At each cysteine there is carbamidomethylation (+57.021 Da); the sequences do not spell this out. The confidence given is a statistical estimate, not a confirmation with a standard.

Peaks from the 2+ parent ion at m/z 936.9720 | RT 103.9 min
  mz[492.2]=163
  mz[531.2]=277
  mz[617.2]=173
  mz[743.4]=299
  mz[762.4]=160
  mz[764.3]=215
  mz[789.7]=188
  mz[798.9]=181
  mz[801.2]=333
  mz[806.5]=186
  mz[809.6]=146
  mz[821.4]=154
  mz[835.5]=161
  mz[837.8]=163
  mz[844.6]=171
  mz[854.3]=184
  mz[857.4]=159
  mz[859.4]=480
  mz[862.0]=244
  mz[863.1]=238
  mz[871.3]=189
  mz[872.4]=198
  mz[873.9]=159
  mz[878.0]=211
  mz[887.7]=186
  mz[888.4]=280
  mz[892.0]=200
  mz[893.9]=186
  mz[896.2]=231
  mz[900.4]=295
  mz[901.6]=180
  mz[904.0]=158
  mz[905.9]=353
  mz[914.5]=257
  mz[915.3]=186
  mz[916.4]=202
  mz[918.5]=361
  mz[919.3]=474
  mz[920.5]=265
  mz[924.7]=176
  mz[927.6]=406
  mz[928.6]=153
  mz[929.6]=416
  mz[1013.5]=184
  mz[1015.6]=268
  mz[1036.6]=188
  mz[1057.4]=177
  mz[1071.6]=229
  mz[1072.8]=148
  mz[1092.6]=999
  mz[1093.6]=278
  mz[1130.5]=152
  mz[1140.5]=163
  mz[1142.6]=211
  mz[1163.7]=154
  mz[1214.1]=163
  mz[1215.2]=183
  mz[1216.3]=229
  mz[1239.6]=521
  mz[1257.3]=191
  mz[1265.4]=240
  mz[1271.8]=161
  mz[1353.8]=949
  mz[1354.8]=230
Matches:
#1 YGEGINFYGELVDLGVK (confidence 0.99)
Modifications: none
Mass error: -0.6 ppm
Intensity explained: 34%
Bond coverage: 8 of 16
Taxon: Escherichia coli
Neutral mass: 1871.929 Da
Peaks accounted for:
  mz[492.2]=163 = a5
  mz[531.2]=277 = y5
  mz[617.2]=173 = b6-NH3
  mz[743.4]=299 = y7
  mz[762.4]=160 = y14++
  mz[764.3]=215 = b7-NH3
  mz[789.7]=188 = ?
  mz[798.9]=181 = ?
  mz[801.2]=333 = ?
  mz[806.5]=186 = ?
  mz[809.6]=146 = ?
  mz[821.4]=154 = ?
  mz[835.5]=161 = ?
  mz[837.8]=163 = ?
  mz[844.6]=171 = ?
  mz[854.3]=184 = ?
  mz[857.4]=159 = ?
  mz[859.4]=480 = ?
  mz[862.0]=244 = ?
  mz[863.1]=238 = ?
  mz[871.3]=189 = ?
  mz[872.4]=198 = y8
  mz[873.9]=159 = ?
  mz[878.0]=211 = ?
  mz[887.7]=186 = ?
  mz[888.4]=280 = ?
  mz[892.0]=200 = ?
  mz[893.9]=186 = ?
  mz[896.2]=231 = ?
  mz[900.4]=295 = ?
  mz[901.6]=180 = ?
  mz[904.0]=158 = ?
  mz[905.9]=353 = ?
  mz[914.5]=257 = ?
  mz[915.3]=186 = ?
  mz[916.4]=202 = ?
  mz[918.5]=361 = ?
  mz[919.3]=474 = ?
  mz[920.5]=265 = ?
  mz[924.7]=176 = ?
  mz[927.6]=406 = precursor-H2O++
  mz[928.6]=153 = ?
  mz[929.6]=416 = y9
  mz[1013.5]=184 = ?
  mz[1015.6]=268 = ?
  mz[1036.6]=188 = ?
  mz[1057.4]=177 = ?
  mz[1071.6]=229 = ?
  mz[1072.8]=148 = ?
  mz[1092.6]=999 = y10
  mz[1093.6]=278 = y10 isotope
  mz[1130.5]=152 = b10
  mz[1140.5]=163 = ?
  mz[1142.6]=211 = ?
  mz[1163.7]=154 = ?
  mz[1214.1]=163 = ?
  mz[1215.2]=183 = ?
  mz[1216.3]=229 = ?
  mz[1239.6]=521 = y11
  mz[1257.3]=191 = ?
  mz[1265.4]=240 = ?
  mz[1271.8]=161 = ?
  mz[1353.8]=949 = y12
  mz[1354.8]=230 = y12 isotope

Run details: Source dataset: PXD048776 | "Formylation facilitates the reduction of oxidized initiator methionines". organism=Escherichia coli. Conditions of this sample: method: C18 nanoLC, Orbitrap Fusion Lumos, positive mode, DDA CID. Protease: trypsin. Method used for fragmentation: CID. Fragments were measured at unit resolution, so match them within 0.5 m/z.